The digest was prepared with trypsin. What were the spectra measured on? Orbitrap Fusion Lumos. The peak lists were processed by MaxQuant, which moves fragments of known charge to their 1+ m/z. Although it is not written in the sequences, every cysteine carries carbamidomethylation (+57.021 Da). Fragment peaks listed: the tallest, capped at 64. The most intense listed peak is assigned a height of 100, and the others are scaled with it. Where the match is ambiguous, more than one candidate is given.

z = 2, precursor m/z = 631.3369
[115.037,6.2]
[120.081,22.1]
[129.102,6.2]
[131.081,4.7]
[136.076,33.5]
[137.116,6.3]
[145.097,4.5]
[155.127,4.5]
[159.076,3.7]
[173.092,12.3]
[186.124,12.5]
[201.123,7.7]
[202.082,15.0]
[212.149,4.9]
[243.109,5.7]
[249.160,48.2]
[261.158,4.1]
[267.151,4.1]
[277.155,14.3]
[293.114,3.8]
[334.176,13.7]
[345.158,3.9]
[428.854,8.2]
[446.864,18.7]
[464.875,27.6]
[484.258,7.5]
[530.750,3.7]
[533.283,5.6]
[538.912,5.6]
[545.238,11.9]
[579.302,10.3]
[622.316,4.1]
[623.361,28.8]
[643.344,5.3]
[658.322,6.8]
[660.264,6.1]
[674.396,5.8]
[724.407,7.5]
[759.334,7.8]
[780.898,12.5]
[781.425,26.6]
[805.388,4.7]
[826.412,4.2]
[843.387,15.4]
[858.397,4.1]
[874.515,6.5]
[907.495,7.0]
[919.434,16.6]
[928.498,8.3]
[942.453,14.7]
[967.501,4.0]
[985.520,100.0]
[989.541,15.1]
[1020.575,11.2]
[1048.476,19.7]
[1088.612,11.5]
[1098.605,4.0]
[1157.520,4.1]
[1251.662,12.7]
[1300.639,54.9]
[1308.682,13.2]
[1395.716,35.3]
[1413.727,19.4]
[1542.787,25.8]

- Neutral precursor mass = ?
  Result 1260.659 Da; calc: (m/z − 1.00728) × 2.

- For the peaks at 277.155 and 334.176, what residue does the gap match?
  The peaks are 57.021 apart, matching glycine (G) with residue mass 57.021.

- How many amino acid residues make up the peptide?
  12 residues in total.

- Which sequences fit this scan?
  YLGFGTPSNLGK[Label:13C(6)15N(2)]
Match confidence: very high, 99%

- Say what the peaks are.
  155.127 [y(1)], 212.149 [y(2)], 623.361 [y(6)], 724.407 [y(7)], 781.425 [y(8)], 928.498 [y(9)], 985.520 [y(10)], 1098.605 [y(11)], 277.155 [b(2)], 334.176 [b(3)], 137.116 [y(1)-H2O], 967.501 [y(10)-H2O], 484.258 [y(10)-H2O^2], 805.388 [b(8)-H2O], 919.434 [b(9)-H2O], 249.160 [a(2)], 131.081 [int(GT-CO)], 159.076 [int(GT)], 202.082 [int(SN)], 120.081 [immonium F], 136.076 [immonium Y]